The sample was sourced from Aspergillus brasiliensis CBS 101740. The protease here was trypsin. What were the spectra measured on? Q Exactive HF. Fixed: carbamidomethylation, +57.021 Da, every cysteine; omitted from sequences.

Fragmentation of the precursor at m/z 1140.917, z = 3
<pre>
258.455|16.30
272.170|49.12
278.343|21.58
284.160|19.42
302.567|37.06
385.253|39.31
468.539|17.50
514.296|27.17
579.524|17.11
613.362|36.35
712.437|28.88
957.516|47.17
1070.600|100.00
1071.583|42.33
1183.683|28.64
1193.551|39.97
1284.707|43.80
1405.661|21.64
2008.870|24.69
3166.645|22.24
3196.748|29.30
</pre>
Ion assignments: 272.170 y2 +PR | 385.253 y3 +I | 514.296 y4 +E | 613.362 y5 +V | 712.437 y6 +V | 957.516 y8 +NM | 1070.600 y9 +L | 1183.683 y10 +I | 1193.551 b11 | 284.160 internal-PVS
Candidates:
#1 DGQPVSPFHDIPLYANEQQTILNMVVEIPR [90%]
PTMs: none
Elemental formula: C153H238N40O47S
Intensity explained: 59%
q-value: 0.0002
Precursor neutral mass: 3419.729 Da
Order taken from the database: D1-I11, P12-T20, N23-M24, P29-R30